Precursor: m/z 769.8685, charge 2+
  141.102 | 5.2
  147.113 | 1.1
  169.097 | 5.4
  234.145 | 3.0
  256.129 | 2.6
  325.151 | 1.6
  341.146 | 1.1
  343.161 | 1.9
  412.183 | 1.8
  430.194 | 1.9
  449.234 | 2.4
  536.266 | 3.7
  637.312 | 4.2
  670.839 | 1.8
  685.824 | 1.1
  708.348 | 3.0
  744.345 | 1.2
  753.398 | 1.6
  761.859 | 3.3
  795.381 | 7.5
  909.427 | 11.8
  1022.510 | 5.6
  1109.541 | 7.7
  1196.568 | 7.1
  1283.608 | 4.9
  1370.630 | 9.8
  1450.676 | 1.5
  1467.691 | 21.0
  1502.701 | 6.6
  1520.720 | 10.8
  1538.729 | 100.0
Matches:
1. APSSSSLNSATSSQSK (secure)
Modifications: none
Elemental formula: C60H103N19O28
Theoretical neutral mass: 1537.7220 Da
Precursor error: +0.3 ppm
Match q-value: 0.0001
Taxon: Homo sapiens
Observed mass: 1537.722 Da
Ions assigned: 141.102 = a2, 147.113 = y1, 169.097 = b2, 234.145 = y2, 256.129 = b3, 325.151 = b4-H2O, 343.161 = b4, 412.183 = b5-H2O, 430.194 = b5, 449.234 = y4, 536.266 = y5, 637.312 = y6, 685.824 = y14++, 708.348 = y7, 744.345 = b8, 795.381 = y8, 909.427 = y9, 1022.510 = y10, 1109.541 = y11, 1196.568 = y12, 1283.608 = y13, 1370.630 = y14, 1450.676 = y15-NH3, 1467.691 = y15, 1538.729 = precursor

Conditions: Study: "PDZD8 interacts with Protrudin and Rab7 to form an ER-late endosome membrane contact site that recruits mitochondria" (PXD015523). The sample was obtained from Homo sapiens. The sample: strain: HCT116; material: cells; treatment: DSP crosslinking; extract: immunoprecipitation, on-bead tryptic digest. The enzyme used for digestion was trypsin. Run on Q Exactive Plus. These are deconvoluted peaks, so an ion of higher charge, the precursor included, can appear at its 1+ m/z.